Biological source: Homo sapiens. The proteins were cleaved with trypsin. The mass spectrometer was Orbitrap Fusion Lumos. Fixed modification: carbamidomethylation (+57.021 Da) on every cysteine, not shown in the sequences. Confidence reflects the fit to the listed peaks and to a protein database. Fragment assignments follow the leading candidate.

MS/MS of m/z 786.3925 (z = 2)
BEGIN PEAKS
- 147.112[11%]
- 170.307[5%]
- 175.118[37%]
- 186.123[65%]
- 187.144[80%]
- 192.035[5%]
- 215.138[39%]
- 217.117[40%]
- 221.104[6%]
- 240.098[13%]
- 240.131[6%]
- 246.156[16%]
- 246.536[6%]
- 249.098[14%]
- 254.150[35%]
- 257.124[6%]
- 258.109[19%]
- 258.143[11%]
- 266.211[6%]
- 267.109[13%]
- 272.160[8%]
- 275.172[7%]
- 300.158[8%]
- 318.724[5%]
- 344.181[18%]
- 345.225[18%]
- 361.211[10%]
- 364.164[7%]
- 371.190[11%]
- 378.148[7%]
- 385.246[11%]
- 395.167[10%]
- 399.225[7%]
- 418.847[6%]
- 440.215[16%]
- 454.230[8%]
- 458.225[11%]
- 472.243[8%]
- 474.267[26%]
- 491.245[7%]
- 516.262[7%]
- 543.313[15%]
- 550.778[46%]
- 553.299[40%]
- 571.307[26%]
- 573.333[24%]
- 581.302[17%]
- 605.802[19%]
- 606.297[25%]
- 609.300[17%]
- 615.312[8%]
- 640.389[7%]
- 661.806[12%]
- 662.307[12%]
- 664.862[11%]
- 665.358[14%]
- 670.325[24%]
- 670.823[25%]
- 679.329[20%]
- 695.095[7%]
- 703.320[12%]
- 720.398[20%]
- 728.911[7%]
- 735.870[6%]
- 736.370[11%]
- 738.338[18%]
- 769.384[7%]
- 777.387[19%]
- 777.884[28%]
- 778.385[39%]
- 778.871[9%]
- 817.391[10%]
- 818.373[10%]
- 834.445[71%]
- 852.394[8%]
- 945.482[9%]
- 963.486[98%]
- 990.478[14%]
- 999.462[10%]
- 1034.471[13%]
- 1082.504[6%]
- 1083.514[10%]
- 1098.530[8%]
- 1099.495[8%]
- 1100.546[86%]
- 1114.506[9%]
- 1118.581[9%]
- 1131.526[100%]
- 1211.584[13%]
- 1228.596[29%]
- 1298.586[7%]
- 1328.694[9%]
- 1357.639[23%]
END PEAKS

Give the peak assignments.
175.12 [y1 +R], 246.16 [y2 +A], 345.23 [y3 +V], 474.27 [y4 +E], 573.33 [y5 +V], 720.40 [y6 +F], 834.45 [y7 +N], 963.49 [y8 +E], 1100.55 [y9 +H], 550.78 [y9++], 1228.60 [y10 +Q], 1357.64 [y11 +E], 679.33 [y11++], 735.87 [y12++ +L], 215.14 [b2 +TL], 344.18 [b3 +E], 472.24 [b4 +Q], 609.30 [b5 +H], 738.34 [b6 +E], 852.39 [b7 +N], 999.46 [b8 +F], 1098.53 [b9 +V], 945.48 [y8-H2O], 1083.51 [y9-NH3], 1211.58 [y10-NH3], 605.80 [y10-H2O++], 606.30 [y10-NH3++], 670.33 [y11-H2O++], 670.82 [y11-NH3++], 454.23 [b4-H2O], 187.14 [a2], 581.30 [a5], 777.39 [parent-H2O++], 777.88 [parent-NH3++], 240.10 [int(EQ-H2O)], 249.10 [int(HE-H2O)], 258.11 [int(EQ)], 267.11 [int(HE)], 371.19 [int(LEQ)], 395.17 [int(EQH)], 399.23 [int(VEVA)], 778.39 [parent-NH3++ isotope]

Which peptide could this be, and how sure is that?
TLEQHENFVEVAR (99%)

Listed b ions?
b2, b3, b4, b5, b6, b7, b8 and b9.

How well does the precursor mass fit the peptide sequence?
The calculated m/z comes out at 786.3943, for an error of -2.2 ppm.

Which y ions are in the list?
y1, y2, y3, y4, y5, y6, y7, y8, y9, y10, y11 and y12.